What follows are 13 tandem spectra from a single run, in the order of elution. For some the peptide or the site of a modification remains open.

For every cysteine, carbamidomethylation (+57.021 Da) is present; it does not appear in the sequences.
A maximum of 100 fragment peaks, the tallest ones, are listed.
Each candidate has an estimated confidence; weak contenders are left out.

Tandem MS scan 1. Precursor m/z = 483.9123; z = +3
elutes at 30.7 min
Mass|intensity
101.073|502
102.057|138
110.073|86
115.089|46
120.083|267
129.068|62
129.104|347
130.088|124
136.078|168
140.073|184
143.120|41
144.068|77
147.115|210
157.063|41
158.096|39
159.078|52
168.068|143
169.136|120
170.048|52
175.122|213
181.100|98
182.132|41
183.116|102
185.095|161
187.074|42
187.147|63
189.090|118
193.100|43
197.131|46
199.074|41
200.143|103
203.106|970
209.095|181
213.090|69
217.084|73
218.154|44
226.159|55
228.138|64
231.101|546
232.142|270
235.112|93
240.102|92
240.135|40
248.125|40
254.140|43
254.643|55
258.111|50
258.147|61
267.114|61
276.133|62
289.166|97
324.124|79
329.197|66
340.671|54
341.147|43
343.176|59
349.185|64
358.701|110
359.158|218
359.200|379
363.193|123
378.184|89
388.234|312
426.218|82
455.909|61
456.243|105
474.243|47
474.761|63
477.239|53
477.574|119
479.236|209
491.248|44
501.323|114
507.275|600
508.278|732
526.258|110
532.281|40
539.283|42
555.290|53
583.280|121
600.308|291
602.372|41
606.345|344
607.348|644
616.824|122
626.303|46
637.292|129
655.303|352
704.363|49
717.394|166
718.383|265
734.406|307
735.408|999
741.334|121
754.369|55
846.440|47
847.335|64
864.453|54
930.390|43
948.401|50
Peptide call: DTTREEDTLVNR as its M+1 isotope - 0.90
Molecular formula: C57H97N19O25 | Calculated mass: 1447.6903 Da
Peaks accounted for: y1+ = 175.122, y2+ = 289.166, y3+ = 388.234, y4+ = 501.323, y5+ = 602.372, y6+ = 717.394, y6++ = 359.200, y7+ = 846.440, y10++ = 616.824, b2+ = 217.084, b4+ = 474.243, b7+ = 847.335, b8+ = 948.401, y1-NH3+ = 158.096, y8-H2O++ = 479.236, b2-H2O+ = 199.074, b8-H2O+ = 930.390, a2+ = 189.090, parent-H2O+++ = 477.574, immonium E = 102.057

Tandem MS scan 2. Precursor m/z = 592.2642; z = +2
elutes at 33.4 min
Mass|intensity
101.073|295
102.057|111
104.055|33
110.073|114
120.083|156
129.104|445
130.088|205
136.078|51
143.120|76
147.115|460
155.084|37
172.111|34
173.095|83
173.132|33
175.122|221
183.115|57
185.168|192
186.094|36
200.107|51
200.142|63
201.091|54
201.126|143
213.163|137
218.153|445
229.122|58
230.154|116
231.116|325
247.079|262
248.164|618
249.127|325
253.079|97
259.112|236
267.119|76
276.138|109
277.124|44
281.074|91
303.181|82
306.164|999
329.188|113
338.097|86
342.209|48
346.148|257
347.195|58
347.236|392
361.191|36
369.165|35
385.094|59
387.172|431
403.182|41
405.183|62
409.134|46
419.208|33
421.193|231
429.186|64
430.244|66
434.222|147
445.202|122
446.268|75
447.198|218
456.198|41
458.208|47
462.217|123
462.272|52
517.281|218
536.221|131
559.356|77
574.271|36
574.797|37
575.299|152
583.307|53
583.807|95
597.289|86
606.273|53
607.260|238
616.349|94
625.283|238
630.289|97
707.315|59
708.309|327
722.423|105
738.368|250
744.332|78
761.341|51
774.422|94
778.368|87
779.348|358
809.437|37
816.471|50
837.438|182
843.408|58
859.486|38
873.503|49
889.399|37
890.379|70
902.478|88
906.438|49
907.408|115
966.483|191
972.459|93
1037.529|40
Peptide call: EFQATADN[Deamidated]MR - 0.99
Molecular formula: C48H74N14O19S | Calculated mass: 1182.4975 Da
Peaks accounted for: y1+ = 175.122, y2+ = 306.164, y3+ = 421.193, y4+ = 536.221, y5+ = 607.260, y6+ = 708.309, y7+ = 779.348, y8+ = 907.408, b2+ = 277.124, b3+ = 405.183, y3-H2O+ = 403.182, y6-NH3++ = 346.148, y7-H2O+ = 761.341, y8-H2O+ = 889.399, y8-NH3+ = 890.379, y8-H2O++ = 445.202, b2-H2O+ = 259.112, b3-H2O+ = 387.172, b4-H2O+ = 458.208, a1+ = 102.057, a2+ = 249.127, immonium Q = 101.073, immonium M = 104.055, immonium F = 120.083

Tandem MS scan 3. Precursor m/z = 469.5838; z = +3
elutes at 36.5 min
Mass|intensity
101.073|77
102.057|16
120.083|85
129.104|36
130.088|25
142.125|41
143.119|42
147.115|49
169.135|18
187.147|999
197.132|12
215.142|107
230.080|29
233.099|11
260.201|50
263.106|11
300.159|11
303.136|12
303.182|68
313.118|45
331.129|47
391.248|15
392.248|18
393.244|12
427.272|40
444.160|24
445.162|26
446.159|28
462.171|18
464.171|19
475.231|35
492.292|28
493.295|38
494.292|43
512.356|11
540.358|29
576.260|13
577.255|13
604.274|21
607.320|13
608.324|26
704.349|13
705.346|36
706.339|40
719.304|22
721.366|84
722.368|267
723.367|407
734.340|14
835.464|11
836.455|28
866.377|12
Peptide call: KGQILFDEGDQR as its M+1 isotope - 0.85
Molecular formula: C60H96N18O21 | Calculated mass: 1404.6997 Da
Peaks accounted for: y2+ = 303.182, y4+ = 475.231, y5+ = 604.274, y6+ = 719.304, y7+ = 866.377, b4+ = 427.272, b5+ = 540.358, immonium Q = 101.073, immonium E = 102.057, immonium F = 120.083

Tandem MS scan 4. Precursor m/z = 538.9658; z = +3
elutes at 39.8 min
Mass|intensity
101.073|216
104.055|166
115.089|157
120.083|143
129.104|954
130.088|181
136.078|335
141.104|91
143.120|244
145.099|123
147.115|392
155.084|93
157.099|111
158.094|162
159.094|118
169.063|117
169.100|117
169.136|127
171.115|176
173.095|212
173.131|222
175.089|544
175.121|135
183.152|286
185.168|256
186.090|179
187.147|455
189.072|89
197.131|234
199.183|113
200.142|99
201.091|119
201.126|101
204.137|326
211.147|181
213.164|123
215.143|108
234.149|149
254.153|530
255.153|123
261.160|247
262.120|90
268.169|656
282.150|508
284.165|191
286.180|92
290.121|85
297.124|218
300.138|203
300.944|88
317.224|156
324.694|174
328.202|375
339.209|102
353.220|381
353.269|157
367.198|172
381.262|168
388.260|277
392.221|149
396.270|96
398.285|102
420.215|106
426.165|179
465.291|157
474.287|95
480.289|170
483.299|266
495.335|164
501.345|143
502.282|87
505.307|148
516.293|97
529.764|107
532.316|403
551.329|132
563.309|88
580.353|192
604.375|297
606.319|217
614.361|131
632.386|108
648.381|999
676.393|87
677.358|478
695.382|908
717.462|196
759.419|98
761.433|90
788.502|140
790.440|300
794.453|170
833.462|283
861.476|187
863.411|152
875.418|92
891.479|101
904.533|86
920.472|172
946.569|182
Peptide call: KAPVSPW[Oxidation]GQPALGYK - 0.75
Peaks accounted for: y1+ = 147.115, y4+ = 480.289, y5+ = 551.329, y6+ = 648.381, y6++ = 324.694, y8+ = 833.462, b2+ = 200.142, b4+ = 396.270, b5+ = 483.299, b6+ = 580.353, y1-H2O+ = 129.104, y1-NH3+ = 130.088, y7-NH3+ = 759.419, b5-H2O+ = 465.291, immonium Q = 101.073, immonium Y = 136.078, immonium W = 159.094

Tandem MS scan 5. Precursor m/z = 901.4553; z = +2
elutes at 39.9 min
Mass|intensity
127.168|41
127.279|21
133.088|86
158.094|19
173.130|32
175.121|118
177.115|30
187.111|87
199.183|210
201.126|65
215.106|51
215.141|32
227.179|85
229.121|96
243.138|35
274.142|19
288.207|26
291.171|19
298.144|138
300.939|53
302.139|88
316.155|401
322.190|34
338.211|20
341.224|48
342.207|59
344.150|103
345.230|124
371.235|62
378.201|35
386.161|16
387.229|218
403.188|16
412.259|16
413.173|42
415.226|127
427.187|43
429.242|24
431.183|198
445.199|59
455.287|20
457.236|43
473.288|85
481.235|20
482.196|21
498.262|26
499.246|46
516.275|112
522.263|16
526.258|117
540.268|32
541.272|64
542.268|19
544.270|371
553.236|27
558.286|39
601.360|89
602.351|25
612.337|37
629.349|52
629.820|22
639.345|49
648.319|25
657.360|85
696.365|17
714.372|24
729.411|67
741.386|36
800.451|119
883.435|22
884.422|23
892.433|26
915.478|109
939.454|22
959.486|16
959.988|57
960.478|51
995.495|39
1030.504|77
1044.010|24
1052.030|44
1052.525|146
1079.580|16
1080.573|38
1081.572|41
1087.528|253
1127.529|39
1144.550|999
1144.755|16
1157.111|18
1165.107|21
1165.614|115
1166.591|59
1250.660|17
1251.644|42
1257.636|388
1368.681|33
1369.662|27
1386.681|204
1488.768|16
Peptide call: LSDVEIGGDDAQQQGIR as its M+1 isotope - 0.99
Molecular formula: C73H121N23O30 | Calculated mass: 1799.8650 Da
Peaks accounted for: y1+ = 175.121, y2+ = 288.207, y3+ = 345.230, y4+ = 473.288, y6+ = 729.411, y7+ = 800.451, y8+ = 915.478, y9+ = 1030.504, y10+ = 1087.528, y11+ = 1144.550, y12+ = 1257.636, y13+ = 1386.681, b2+ = 201.126, b3+ = 316.155, b4+ = 415.226, b5+ = 544.270, b6+ = 657.360, b7+ = 714.372, y1-NH3+ = 158.094, y11-NH3+ = 1127.529, y13-H2O+ = 1368.681, y13-NH3+ = 1369.662, b3-H2O+ = 298.144, b5-H2O+ = 526.258, b6-H2O+ = 639.345, b7-H2O+ = 696.365, a2+ = 173.130, a4+ = 387.229, a5+ = 516.275, parent-NH3++ = 892.433, internal DV-CO = 187.111, internal DV = 215.106, internal EI-CO = 215.141, internal VE = 229.121, internal EI = 243.138, internal SDV = 302.139, internal VEI = 342.207, internal DVE = 344.150, internal SDVE = 431.183, internal DVEI = 457.236

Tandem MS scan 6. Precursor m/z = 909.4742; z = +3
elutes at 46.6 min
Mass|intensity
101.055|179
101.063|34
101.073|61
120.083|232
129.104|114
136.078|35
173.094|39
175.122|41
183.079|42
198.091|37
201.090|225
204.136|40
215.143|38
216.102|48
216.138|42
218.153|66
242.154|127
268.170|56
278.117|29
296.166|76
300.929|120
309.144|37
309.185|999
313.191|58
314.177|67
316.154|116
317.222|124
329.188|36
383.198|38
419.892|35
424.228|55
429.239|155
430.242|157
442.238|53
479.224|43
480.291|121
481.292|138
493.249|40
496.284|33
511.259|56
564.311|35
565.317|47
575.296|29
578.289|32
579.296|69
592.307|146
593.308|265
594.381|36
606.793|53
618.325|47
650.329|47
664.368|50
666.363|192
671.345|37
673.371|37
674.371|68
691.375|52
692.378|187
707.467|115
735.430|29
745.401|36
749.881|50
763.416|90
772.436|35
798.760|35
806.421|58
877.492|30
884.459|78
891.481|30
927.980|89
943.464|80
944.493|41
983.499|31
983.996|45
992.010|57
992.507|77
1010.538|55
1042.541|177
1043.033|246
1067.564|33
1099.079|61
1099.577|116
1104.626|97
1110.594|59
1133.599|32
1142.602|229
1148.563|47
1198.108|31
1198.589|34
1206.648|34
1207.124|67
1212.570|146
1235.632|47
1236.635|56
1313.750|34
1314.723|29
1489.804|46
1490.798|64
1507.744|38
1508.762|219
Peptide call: EALQSLTQSGVLASKPGDGTYVM[Oxidation]TAGK as its M+1 isotope - 0.90
Molecular formula: C116H193N31O42S | Calculated mass: 2724.3640 Da
Peaks accounted for: y2+ = 204.136, y9+ = 943.464, y12+ = 1212.570, y12++ = 606.793, y15++ = 749.881, y16++ = 806.421, y18++ = 884.459, y19++ = 927.980, y20++ = 992.010, y21++ = 1042.541, y22++ = 1099.079, y23++ = 1142.602, y24++ = 1206.648, b2+ = 201.090, b3+ = 314.177, b4+ = 442.238, y1-H2O+ = 129.104, y20-NH3++ = 983.499, y21-CH4SO++ = 1010.538, y23-CH4SO++ = 1110.594, y23-H2O++ = 1133.599, y24-NH3++ = 1198.108, b2-H2O+ = 183.079, b3-H2O+ = 296.166, b4-H2O+ = 424.228, b5-H2O+ = 511.259, a2+ = 173.094, immonium Q = 101.073, immonium Y = 136.078, y20-NH3++ iso1 = 983.996, y20++ iso1 = 992.507, y21++ iso1 = 1043.033, y22++ iso1 = 1099.577

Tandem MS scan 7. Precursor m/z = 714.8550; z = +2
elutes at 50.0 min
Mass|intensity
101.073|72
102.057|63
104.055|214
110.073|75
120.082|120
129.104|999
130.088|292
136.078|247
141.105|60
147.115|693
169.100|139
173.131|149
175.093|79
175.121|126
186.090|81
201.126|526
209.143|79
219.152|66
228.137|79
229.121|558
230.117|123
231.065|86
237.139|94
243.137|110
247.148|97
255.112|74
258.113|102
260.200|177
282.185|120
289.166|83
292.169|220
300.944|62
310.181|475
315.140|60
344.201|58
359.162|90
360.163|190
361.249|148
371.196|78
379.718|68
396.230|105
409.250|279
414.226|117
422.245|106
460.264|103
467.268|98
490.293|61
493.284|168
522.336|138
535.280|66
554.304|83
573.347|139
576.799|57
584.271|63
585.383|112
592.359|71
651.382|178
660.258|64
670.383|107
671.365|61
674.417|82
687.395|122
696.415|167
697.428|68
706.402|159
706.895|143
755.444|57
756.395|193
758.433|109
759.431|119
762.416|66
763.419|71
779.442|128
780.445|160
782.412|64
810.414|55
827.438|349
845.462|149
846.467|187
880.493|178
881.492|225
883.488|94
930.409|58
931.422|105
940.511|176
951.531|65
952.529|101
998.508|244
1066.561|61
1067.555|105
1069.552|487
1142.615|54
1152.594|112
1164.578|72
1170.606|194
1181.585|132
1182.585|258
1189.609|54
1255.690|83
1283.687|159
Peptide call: DLMAN[Deamidated]GAYVAFQK - 0.75
Peaks accounted for: y1+ = 147.115, y3+ = 422.245, y4+ = 493.284, y5+ = 592.359, y8+ = 883.488, y9+ = 998.508, y10+ = 1069.552, y10++ = 535.280, b2+ = 229.121, b3+ = 360.163, y1-H2O+ = 129.104, y1-NH3+ = 130.088, a2+ = 201.126, immonium Q = 101.073, immonium M = 104.055, immonium F = 120.082, immonium Y = 136.078

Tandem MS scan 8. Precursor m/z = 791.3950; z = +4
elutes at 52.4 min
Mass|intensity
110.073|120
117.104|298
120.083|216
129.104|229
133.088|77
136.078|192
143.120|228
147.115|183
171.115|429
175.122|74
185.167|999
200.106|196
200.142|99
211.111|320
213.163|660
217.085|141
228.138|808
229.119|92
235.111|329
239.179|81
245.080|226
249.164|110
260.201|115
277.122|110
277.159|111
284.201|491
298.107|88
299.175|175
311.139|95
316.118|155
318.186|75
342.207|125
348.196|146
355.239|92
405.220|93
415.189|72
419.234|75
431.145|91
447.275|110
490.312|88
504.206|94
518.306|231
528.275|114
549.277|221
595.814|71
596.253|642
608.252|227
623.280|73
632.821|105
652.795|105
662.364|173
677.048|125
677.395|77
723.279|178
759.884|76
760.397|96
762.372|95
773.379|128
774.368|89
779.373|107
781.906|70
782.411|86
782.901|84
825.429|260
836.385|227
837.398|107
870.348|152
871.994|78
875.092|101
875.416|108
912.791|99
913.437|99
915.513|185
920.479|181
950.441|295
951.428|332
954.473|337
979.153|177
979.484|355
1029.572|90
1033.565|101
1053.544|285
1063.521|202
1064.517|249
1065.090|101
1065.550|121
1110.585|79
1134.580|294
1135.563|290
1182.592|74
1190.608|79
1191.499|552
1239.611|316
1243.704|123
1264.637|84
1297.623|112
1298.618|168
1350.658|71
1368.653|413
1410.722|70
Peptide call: VQAQLDQTTEKFNIEIIPSHFN[Deamidated]GECSR - 0.90
Molecular formula: C136H212N38O47S | Calculated mass: 3161.5088 Da
Peaks accounted for: y1+ = 175.122, y5+ = 608.252, y6+ = 723.279, y7+ = 870.348, y8++ = 504.206, y10+ = 1191.499, y10++ = 596.253, y11++ = 652.795, y22+++ = 875.092, y23++ = 1368.653, y23+++ = 912.791, y25+++ = 979.153, b2+ = 228.138, b3+ = 299.175, b2-NH3+ = 211.111, a2+ = 200.142, internal EKF = 405.220, immonium H = 110.073, immonium F = 120.083, y25+++ iso1 = 979.484

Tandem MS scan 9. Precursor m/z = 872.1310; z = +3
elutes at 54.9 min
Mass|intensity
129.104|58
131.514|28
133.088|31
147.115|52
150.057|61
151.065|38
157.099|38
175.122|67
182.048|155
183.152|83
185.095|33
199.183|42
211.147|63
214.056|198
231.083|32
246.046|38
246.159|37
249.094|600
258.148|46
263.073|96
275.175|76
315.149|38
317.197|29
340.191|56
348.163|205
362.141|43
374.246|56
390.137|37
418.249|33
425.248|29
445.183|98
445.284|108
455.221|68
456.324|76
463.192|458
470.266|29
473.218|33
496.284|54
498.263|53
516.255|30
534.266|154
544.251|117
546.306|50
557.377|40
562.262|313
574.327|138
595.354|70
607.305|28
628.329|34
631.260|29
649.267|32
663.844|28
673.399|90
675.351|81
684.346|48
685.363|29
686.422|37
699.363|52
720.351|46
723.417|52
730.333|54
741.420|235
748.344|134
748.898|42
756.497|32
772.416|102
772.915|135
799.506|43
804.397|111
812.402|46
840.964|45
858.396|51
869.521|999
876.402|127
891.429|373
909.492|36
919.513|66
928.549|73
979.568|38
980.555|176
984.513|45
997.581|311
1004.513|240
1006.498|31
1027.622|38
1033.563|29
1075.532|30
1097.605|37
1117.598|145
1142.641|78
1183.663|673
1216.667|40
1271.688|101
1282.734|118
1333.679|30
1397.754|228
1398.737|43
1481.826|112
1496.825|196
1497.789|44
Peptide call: AKELADQDLIGDGAVLISEEQTAAR as its M+1 isotope - 0.90
Molecular formula: C110H185N31O42 | Calculated mass: 2612.3293 Da | Taxon: Carnobacterium divergens
Peaks accounted for: y1+ = 175.122, y2+ = 246.159, y3+ = 317.197, y4+ = 418.249, y5+ = 546.306, y6+ = 675.351, y7+ = 804.397, y8+ = 891.429, y9+ = 1004.513, y10+ = 1117.598, y11+ = 1216.667, b9+ = 984.513, b10+ = 1097.605, b13++ = 663.844, b14++ = 699.363, b15++ = 748.898, b4-NH3+ = 425.248, b5-NH3+ = 496.284

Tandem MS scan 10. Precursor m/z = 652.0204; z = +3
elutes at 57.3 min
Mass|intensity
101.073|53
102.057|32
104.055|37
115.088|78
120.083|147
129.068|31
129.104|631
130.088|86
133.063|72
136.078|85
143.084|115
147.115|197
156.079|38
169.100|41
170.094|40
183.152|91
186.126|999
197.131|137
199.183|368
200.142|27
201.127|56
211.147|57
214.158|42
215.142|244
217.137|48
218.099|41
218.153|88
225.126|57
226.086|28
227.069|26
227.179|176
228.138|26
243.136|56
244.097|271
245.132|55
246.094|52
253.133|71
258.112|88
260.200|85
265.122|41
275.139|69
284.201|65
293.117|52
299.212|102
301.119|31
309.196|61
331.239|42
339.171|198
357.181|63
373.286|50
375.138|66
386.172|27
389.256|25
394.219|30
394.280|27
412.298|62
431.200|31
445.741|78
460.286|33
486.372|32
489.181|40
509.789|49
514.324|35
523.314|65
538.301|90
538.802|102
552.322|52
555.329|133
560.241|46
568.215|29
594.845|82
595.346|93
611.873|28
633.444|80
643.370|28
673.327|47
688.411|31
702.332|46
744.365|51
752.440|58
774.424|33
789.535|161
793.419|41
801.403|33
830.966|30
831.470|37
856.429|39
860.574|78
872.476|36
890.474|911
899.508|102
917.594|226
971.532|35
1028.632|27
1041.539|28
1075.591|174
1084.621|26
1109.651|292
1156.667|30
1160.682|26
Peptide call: ELNMDQIPIFTVYNKK as its M+1 isotope - 0.99
Molecular formula: C89H141N21O26S | Calculated mass: 1952.0077 Da | Taxon: Carnobacterium divergens
Peaks accounted for: y1+ = 147.115, y3+ = 389.256, y4+ = 552.322, y6+ = 752.440, y7+ = 899.508, y9+ = 1109.651, y9++ = 555.329, y10++ = 611.873, b2+ = 243.136, b3+ = 357.181, y1-H2O+ = 129.104, y1-NH3+ = 130.088, b2-H2O+ = 225.126, b3-H2O+ = 339.171, a1+ = 102.057, a2+ = 215.142, immonium Q = 101.073, immonium M = 104.055, immonium F = 120.083, immonium Y = 136.078

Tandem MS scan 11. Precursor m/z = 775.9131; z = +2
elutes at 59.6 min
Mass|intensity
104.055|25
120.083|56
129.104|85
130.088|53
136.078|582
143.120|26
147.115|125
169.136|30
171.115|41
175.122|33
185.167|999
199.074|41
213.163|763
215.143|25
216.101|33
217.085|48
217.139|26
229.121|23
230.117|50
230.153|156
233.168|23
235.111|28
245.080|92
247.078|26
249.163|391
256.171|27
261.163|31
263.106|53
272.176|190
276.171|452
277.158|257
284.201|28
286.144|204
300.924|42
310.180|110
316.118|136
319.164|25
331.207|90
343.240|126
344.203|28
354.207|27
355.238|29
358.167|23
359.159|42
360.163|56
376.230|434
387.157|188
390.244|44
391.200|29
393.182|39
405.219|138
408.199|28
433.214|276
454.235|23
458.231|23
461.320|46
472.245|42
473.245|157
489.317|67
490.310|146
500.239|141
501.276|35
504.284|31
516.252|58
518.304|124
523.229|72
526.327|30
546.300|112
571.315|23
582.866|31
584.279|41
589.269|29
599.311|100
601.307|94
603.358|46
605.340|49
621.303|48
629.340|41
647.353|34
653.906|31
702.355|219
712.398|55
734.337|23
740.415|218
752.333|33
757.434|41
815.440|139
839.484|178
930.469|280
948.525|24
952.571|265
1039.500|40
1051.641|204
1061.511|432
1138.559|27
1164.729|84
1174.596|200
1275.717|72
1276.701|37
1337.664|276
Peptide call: VIYLMDITQYYK as its M+1 isotope - 0.99
Molecular formula: C74H112N14O20S | Calculated mass: 1548.7898 Da
Peaks accounted for: y1+ = 147.115, y2+ = 310.180, y3+ = 473.245, y4+ = 601.307, y5+ = 702.355, y6+ = 815.440, y7+ = 930.469, y8+ = 1061.511, y9+ = 1174.596, y10+ = 1337.664, b2+ = 213.163, b3+ = 376.230, b4+ = 489.317, y1-H2O+ = 129.104, y1-NH3+ = 130.088, y4-NH3+ = 584.279, a2+ = 185.167, a4+ = 461.320, internal IT = 215.143, internal DI = 229.121, internal TQ = 230.117, internal MD = 247.078, internal IY-CO = 249.163, internal IY = 277.158, internal LMD = 360.163, internal IYL = 390.244, internal TQY = 393.182, internal YLM = 408.199, internal DITQ = 458.231, internal YLMD = 523.229, immonium M = 104.055, immonium Y = 136.078

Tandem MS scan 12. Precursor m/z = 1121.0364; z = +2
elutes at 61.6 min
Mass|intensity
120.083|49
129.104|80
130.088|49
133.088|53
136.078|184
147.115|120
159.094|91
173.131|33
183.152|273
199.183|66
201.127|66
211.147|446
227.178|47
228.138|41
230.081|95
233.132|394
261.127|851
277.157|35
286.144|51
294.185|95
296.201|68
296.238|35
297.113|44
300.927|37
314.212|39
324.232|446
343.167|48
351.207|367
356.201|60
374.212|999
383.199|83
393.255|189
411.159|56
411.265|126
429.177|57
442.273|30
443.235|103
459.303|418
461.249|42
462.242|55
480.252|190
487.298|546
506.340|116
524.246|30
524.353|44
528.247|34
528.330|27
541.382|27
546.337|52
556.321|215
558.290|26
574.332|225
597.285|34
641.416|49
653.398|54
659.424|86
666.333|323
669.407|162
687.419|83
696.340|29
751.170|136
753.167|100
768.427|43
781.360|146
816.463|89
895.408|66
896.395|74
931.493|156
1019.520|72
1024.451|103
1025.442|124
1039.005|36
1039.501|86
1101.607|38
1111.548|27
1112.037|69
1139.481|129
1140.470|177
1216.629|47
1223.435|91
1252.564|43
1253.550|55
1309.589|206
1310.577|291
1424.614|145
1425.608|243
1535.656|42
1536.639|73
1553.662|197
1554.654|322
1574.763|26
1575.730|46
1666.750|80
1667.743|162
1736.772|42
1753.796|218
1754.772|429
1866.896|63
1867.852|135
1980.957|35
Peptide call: YPIISIEDGLDEN[Deamidated]DWEGFK - 0.90 / YPIISIEDGLDENDWEGFK as its M+1 isotope - 0.05
A deamidated peptide is hard to tell from a heavier isotope of the unmodified one.
Molecular formula: C102H145N21O36 | Calculated mass: 2240.0161 Da | Taxon: Carnobacterium divergens
Peaks accounted for (first sequence): y1+ = 147.115, y2+ = 294.185, y3+ = 351.207, y4+ = 480.252, y5+ = 666.333, y6+ = 781.360, y7+ = 896.395, y8+ = 1025.442, y9+ = 1140.470, y10+ = 1253.550, y11+ = 1310.577, y12+ = 1425.608, y13+ = 1554.654, y14+ = 1667.743, y15+ = 1754.772, y16+ = 1867.852, y17+ = 1980.957, y18++ = 1039.501, b2+ = 261.127, b3+ = 374.212, b4+ = 487.298, b5+ = 574.332, b6+ = 687.419, b7+ = 816.463, b8+ = 931.493, b10+ = 1101.607, b11+ = 1216.629, b14+ = 1575.730, y1-H2O+ = 129.104, y1-NH3+ = 130.088, y2-NH3+ = 277.157, y4-H2O+ = 462.242, y13-H2O+ = 1536.639, y15-H2O+ = 1736.772, b3-H2O+ = 356.201, b5-H2O+ = 556.321, b6-H2O+ = 669.407, a2+ = 233.132, a4+ = 459.303, a5+ = 546.337, a6+ = 659.424, parent-H2O++ = 1112.037, internal IS-CO = 173.131, internal PI-CO = 183.152, internal II-CO = 199.183, internal IS = 201.127, internal PI = 211.147, internal II = 227.178, internal DGL = 286.144, internal IIS-H2O = 296.201, internal IIS = 314.212, internal PII = 324.232, internal PIIS = 411.265, internal PIISI = 524.353, internal PIISIE = 653.398, immonium F = 120.083, immonium Y = 136.078, immonium W = 159.094

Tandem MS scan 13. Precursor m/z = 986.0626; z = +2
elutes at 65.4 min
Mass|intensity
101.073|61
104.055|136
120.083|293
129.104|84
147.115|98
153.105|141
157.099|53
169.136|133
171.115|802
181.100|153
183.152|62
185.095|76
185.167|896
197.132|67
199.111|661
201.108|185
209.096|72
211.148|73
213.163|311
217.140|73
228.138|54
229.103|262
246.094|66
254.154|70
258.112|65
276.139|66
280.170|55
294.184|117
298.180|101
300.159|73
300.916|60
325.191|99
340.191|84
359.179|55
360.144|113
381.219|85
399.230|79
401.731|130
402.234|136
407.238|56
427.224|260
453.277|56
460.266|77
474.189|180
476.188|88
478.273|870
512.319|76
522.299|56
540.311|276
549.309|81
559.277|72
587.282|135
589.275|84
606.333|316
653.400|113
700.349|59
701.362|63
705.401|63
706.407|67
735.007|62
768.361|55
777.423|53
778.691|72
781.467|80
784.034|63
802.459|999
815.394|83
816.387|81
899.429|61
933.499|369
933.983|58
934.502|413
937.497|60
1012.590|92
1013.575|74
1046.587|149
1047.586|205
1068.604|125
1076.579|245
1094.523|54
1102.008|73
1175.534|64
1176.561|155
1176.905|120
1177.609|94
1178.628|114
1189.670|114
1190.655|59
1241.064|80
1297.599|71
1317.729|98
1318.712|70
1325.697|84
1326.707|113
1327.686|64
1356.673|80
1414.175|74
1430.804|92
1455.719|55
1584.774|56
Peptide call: SPLELIQLGEIEQLM[Oxidation]LK as its M+1 isotope - 0.90
Molecular formula: C88H152N20O28S | Calculated mass: 1969.0806 Da | Taxon: Carnobacterium divergens
Peaks accounted for: y1+ = 147.115, y3+ = 407.238, y6+ = 777.423, y9+ = 1076.579, y10+ = 1189.670, y11+ = 1317.729, y12+ = 1430.804, b2+ = 185.095, b3+ = 298.180, b4+ = 427.224, b5+ = 540.311, b6+ = 653.400, b7+ = 781.467, y1-H2O+ = 129.104, b3-H2O+ = 280.170, b5-H2O+ = 522.299, a2+ = 157.099, a4+ = 399.230, a5+ = 512.319, immonium Q = 101.073, immonium M = 104.055

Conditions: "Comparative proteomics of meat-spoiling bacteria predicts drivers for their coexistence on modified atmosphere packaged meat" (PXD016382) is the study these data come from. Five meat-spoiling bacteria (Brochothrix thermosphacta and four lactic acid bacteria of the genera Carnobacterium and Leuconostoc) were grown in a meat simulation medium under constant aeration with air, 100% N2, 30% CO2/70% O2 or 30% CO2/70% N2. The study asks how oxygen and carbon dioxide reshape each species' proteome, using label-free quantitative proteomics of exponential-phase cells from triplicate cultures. Recorded for this sample: material: bacterial cells; medium: meat simulation medium; time: exponential growth phase. Protein cleavage by trypsin. Spectra from Q Exactive HF-X, fragmentation method HCD.